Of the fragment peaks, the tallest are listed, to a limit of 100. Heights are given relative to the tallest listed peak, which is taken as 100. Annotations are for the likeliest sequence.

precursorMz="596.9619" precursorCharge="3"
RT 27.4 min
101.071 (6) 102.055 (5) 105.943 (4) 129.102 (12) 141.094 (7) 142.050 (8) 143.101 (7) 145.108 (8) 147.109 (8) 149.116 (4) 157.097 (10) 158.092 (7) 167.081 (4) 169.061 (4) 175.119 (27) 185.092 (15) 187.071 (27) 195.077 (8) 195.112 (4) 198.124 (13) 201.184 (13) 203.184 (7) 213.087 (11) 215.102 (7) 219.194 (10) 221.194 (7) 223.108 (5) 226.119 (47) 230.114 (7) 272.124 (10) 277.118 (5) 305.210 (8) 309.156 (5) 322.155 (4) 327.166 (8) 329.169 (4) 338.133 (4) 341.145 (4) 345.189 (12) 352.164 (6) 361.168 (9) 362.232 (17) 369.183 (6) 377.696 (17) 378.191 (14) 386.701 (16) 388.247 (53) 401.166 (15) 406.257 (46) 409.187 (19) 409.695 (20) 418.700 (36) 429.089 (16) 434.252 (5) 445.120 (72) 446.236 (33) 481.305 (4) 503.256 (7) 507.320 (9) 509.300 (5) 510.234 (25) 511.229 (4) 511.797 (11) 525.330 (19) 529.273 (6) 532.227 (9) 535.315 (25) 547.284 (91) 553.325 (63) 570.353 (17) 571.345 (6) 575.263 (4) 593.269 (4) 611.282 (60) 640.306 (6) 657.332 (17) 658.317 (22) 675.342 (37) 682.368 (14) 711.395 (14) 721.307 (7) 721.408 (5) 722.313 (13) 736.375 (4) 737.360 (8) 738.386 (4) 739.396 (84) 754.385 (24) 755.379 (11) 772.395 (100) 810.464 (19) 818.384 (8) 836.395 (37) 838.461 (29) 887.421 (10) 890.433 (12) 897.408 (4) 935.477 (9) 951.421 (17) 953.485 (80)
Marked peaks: 175.119 (y1 +R), 322.155 (y2 +M(+15.99)), 409.187 (y3 +S), 510.234 (y4 +T), 611.282 (y5 +T), 836.395 (y7 +PQ), 418.700 (y7++), 951.421 (y8 +D), 406.257 (b1 +(+304.21)-T), 553.325 (b2 +F), 682.368 (b3 +E), 739.396 (b4 +G), 838.461 (b5 +V), 953.485 (b6 +D), 158.092 (y1-NH3), 345.189 (y3-CH4SO), 446.236 (y4-CH4SO), 547.284 (y5-CH4SO), 593.269 (y5-H2O), 675.342 (y6-CH4SO), 722.313 (y6-NH3), 361.168 (y6-H2O++), 772.395 (y7-CH4SO), 818.384 (y7-H2O), 386.701 (y7-CH4SO++), 409.695 (y7-H2O++), 887.421 (y8-CH4SO), 535.315 (b2-H2O), 935.477 (b6-H2O), 525.330 (a2), 711.395 (a4), 810.464 (a5), 272.124 (int(GVD)), 309.156 (int(PQT-H2O)), 327.166 (int(PQT)), 341.145 (int(DPQ)), 369.183 (int(GVDP)), 401.166 (int(EGVD)), 101.071 (imm Q), 102.055 (imm E), 305.210 (tag ion), 511.229 (y4 isotope)
Putative peptide: (+304.21)-TFEGVDPQTTSM(+15.99)R [0.99]
Modified residues: an iTRAQ 8-plex tag on the N-terminus and oxidation on M12; Molecular formula: C68[13C]7H121N20[15N]O27S; Error: -1.6 ppm; Matched intensity: 61%; Backbone bonds with an ion: 11 of 12; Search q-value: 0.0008; From protein: Rab GDP dissociation inhibitor alpha (Gdi1, P50398); Position in protein: 157-169

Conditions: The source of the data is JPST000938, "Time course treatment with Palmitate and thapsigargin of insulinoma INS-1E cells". The origin of the sample is Rattus rattus. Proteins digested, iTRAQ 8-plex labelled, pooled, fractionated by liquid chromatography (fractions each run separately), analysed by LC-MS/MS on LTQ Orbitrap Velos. The sample: material: INS-1E insulinoma cells; strain: INS-1E. Digestion of the proteins employed trypsin. Instrument and fragmentation method: LTQ Orbitrap Velos, HCD.